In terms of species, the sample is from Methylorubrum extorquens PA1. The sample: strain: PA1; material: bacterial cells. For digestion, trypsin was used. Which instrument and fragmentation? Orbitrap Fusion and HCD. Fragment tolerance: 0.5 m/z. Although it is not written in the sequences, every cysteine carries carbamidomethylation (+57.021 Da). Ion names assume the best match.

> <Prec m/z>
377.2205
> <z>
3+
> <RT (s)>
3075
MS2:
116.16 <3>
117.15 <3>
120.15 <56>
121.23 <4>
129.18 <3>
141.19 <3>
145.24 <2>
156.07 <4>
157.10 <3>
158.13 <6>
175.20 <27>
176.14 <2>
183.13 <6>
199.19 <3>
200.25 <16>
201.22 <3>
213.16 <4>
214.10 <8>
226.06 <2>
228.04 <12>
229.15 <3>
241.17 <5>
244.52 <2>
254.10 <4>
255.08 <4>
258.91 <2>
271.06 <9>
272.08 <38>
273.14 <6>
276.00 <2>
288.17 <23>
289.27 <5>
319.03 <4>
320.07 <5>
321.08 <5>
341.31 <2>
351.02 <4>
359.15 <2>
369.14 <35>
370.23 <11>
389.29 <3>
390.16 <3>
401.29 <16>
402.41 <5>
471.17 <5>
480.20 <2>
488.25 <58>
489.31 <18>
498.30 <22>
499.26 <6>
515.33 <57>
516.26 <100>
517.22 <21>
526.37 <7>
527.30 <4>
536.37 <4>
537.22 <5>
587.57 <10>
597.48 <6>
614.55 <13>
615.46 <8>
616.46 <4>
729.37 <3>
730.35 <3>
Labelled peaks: 175.20: y1, 288.17: y2, 401.29: y3, 515.33: y4, 272.08: b2, 369.14: b3, 516.26: b4, 729.37: b6, 158.13: y1-NH3, 254.10: b2-H2O, 255.08: b2-NH3, 498.30: y4-NH3 or b4-H2O, 120.15: imm(F), 370.23: b3 M+1, 402.41: y3 M+1, 517.22: b4 M+1
Matches:
- RDPFVNILR 0.99
PTMs: none; Calculated mass: 1128.6404 Da; Error: -0.6 ppm; Order taken from the database: R1-D2